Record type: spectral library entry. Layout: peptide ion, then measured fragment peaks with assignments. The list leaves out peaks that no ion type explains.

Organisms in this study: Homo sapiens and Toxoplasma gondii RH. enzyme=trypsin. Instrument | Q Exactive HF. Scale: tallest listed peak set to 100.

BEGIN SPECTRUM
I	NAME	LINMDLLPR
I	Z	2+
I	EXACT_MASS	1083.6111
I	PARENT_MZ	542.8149
mass	I(rel) [%]	Annotation
175.119	4	y1
199.181	7	a2
211.144	2	int(LP)
227.175	2	b2
228.135	2	int(IN)
255.146	3	y2-NH3
272.173	3	y2
341.218	2	b3
361.119	3	int(NMD)
385.257	2	y3
474.202	3	int(INMD)
498.341	19	y4
613.369	16	y5
744.413	21	y6
841.425	11	y7-NH3
858.452	100	y7
END SPECTRUM
Match confidence: 99%

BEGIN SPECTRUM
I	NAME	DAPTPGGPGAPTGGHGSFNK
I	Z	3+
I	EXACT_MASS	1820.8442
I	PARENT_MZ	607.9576
mass	I(rel) [%]	Annotation
129.103	3	y1-H2O
171.113	3	int(PT-CO)
199.108	3	int(PT)
212.103	2	int(PGG)
226.120	2	int(PGA)
283.140	3	int(GPGA)
437.216	11	int(PGGPGA)
492.240	3	y10-H2O++
552.278	4	y5
613.804	8	y13++
642.311	7	y14++
670.823	3	y15++
675.314	2	b8-H2O
689.340	2	y6
719.349	31	y16++
746.360	3	y7
904.429	12	y9
1001.482	100	y10
1072.523	5	y11
END SPECTRUM
Match confidence: 99%

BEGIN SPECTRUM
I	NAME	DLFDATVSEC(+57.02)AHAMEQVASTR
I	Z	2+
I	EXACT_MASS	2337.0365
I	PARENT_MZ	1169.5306
mass	I(rel) [%]	Annotation
201.123	1	a2
229.119	2	b2
376.190	2	b3
434.236	3	y4
491.214	3	b4
533.304	3	y5
562.252	3	b5
645.289	8	b6-H2O
661.365	6	y6
663.298	3	b6
680.806	3	y12++
736.321	3	y13-H2O++
744.354	5	b7-H2O
788.845	6	y14++
790.397	6	y7
838.381	7	y15++
888.907	6	y16++
921.450	16	y8
924.425	7	y17++
992.487	31	y9
1129.546	34	y10
1200.585	16	y11
1360.607	24	y12
1489.664	25	y13
1576.690	100	y14
1677.705	6	b15
1776.805	16	y16
END SPECTRUM
Match confidence: 99%